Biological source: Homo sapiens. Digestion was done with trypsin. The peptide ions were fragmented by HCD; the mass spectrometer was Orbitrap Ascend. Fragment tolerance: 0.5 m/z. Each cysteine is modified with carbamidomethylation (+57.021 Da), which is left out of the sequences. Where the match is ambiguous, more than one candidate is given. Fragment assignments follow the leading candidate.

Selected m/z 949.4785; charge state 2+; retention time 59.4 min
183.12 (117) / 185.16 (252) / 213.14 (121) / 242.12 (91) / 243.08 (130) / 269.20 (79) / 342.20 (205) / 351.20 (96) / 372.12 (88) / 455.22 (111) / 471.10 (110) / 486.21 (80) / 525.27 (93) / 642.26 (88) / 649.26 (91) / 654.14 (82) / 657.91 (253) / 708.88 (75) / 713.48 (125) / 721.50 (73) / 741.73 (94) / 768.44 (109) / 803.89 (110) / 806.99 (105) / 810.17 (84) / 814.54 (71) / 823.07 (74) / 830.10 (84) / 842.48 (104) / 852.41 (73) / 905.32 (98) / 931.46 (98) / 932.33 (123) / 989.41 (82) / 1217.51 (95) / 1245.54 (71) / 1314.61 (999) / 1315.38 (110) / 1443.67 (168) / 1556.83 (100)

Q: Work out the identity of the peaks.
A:
642.26,y5
842.48,y7
989.41,y8
1217.51,y10
1314.61,y11
657.91,y11²⁺
1443.67,y12
1556.83,y13
213.14,b2
342.20,b3
455.22,b4
486.21,y8-H2O²⁺
185.16,y1 or a2
713.48,y6 or y12-H2O²⁺

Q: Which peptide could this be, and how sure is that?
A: VLELEPNNFEATNELR[+10.0083] (near certain)

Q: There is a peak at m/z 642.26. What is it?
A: The peak at m/z 642.26 is the ion y5, which here means the last 5 residues (TNELR), charge 1+.